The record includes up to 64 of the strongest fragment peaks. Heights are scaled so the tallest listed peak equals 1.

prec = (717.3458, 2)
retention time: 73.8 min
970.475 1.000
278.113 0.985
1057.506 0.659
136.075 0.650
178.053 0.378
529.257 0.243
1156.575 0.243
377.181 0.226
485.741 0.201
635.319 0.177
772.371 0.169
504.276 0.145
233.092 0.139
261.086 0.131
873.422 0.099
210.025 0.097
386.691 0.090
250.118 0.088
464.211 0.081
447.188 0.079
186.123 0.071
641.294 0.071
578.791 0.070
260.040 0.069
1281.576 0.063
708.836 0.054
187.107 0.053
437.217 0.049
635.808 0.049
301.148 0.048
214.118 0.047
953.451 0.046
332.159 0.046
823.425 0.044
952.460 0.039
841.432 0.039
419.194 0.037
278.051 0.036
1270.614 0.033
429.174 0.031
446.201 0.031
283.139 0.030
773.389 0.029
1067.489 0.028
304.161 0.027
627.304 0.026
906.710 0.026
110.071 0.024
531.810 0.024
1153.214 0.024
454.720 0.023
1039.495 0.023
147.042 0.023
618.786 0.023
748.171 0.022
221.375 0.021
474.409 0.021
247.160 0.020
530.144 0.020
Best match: YNVSPTHMSLRE, high
Modifications: none
Intensity explained: 82%
Backbone bonds with an ion: 9 of 11
Source protein: Uncharacterized protein (C3747_18g1345c, A0A2V2XAL5)
Residues: 99-110
Protein's organism: Trypanosoma cruzi
Marked peaks: 110.07 (immonium H); 136.08 (immonium Y); 186.12 (NV-CO internal); 187.11 (VS internal); 214.12 (NV internal); 250.12 (a2); 261.09 (b2-NH3); 278.11 (b2); 283.14 (NVS-H2O internal); 301.15 (NVS internal); 304.16 (y2); 377.18 (b3); 386.69 (y6²⁺); 437.22 (y7²⁺); 446.20 (b4-H2O); 447.19 (b4-NH3); 464.21 (b4); 485.74 (y8²⁺); 504.28 (y4); 529.26 (y9²⁺); 578.79 (y10²⁺); 627.30 (y11-NH3²⁺); 635.32 (y5); 635.81 (y11²⁺); 708.84 (precursor-NH3²⁺); 772.37 (y6); 873.42 (y7); 952.46 (y8-H2O); 953.45 (y8-NH3); 970.48 (y8); 1039.50 (y9-H2O); 1057.51 (y9); 1156.58 (y10); 1270.61 (y11)

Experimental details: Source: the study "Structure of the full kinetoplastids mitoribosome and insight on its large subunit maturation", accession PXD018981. Organisms in this study: Leishmania tarentolae and Trypanosoma cruzi cruzi. Peptides were produced with trypsin as the protease. Tandem mass spectra were obtained on Q Exactive.